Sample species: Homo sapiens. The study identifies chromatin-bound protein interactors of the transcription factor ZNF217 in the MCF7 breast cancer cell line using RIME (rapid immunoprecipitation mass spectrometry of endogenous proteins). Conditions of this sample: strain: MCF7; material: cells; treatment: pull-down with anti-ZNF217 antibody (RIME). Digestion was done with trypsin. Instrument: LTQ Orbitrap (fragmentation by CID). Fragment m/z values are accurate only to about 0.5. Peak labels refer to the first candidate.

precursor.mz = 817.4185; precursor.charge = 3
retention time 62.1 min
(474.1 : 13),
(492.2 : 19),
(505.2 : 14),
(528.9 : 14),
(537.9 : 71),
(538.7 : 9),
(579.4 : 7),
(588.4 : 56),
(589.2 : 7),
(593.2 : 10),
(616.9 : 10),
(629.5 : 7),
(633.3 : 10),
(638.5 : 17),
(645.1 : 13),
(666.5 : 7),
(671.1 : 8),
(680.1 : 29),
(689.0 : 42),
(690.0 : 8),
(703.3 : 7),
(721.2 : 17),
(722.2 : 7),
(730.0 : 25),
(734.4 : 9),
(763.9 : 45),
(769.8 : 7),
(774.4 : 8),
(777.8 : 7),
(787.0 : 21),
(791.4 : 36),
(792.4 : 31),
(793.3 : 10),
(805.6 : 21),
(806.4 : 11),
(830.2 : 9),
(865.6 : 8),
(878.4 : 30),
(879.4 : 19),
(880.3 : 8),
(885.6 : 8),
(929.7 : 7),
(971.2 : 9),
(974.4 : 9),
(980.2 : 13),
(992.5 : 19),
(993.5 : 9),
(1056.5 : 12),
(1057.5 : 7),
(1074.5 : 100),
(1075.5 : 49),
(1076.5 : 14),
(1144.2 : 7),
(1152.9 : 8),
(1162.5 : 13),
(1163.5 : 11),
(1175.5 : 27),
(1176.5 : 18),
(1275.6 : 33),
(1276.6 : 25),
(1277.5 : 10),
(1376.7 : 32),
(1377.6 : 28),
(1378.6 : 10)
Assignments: b5-H2O (474.1), b5 (492.2), y4 (505.2), y10++ (537.9), y11++ (588.4), b6 (593.2), b13-H2O++ (629.5), y5 (633.3), b13++ (638.5), y12++ (645.1), b14-H2O++ (680.1), b14++ (689.0), b7-H2O (703.3), b7 (721.2), b7 isotope (722.2), y14++ (730.0), y6 (734.4), y7-NH3 or b8-H2O (774.4), y7 (791.4), y16++ or b17++ (830.2), y17++ (865.6), y8 (878.4), y18++ (929.7), b10-H2O (974.4), y19++ (980.2), b10 (992.5), b10 isotope (993.5), y10-H2O (1056.5), y10 (1074.5), y10 isotope (1075.5), b12 (1162.5), b12 isotope (1163.5), y11 (1175.5), y11 isotope (1176.5), b13 (1275.6), b13 isotope (1276.6), b14 (1376.7), b14 isotope (1377.6)
Assignment: GSPSYTQASLGLLTPVSGTQEQTK (prob. 0.99)
Modifications: none
Precursor error: +0.0 ppm
Share of listed intensity explained: 73%
Bonds covered: 12 of 23
Source protein: Zinc finger transcription factor Trps1 (TRPS1, Q9UHF7)
Residues: 802-825
Neutral mass: 2449.234 Da
Residues whose order the peaks leave open: G1-Y5, A8-L10, G11-L12, P15-V16, E21-K24